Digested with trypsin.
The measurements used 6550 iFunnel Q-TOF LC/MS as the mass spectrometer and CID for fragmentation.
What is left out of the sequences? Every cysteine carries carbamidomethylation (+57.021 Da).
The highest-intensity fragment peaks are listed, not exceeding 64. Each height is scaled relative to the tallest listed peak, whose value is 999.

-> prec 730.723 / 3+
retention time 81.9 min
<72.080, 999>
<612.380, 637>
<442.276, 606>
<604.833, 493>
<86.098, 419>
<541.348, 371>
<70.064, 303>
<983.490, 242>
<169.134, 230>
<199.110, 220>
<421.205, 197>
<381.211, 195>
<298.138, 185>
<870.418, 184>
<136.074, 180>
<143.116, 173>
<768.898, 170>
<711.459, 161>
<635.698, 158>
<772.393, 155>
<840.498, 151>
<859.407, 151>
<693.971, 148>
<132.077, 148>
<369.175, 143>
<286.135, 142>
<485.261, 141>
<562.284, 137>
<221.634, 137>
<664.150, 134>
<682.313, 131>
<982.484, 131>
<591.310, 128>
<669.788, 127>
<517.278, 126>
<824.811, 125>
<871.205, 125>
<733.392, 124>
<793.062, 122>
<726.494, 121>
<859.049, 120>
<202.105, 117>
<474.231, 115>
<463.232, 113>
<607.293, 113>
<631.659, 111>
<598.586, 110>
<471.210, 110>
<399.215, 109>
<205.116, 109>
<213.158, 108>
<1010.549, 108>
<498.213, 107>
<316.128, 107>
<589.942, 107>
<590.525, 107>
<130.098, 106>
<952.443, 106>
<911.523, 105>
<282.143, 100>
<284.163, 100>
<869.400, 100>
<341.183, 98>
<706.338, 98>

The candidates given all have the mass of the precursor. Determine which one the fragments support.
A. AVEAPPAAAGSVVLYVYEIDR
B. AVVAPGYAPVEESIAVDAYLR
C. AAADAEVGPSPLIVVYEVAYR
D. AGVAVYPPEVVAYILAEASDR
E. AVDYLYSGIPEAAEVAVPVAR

Answer: E

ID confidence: 99%
Explained peaks: [(70.064, "imm. P"), (72.080, "imm. V"), (86.098, "imm. L/I"), (136.074, "imm. Y"), (143.116, "a2"), (286.135, "b3"), (298.138, "internal-PEA"), (369.175, "internal-PEAA"), (421.205, "internal-LYSG"), (442.276, "y4"), (541.348, "y5"), (562.284, "b5"), (604.833, "y12++"), (612.380, "y6"), (711.459, "y7"), (733.392, "y15++"), (840.498, "y8"), (869.400, "b8"), (911.523, "y9"), (982.484, "b9")]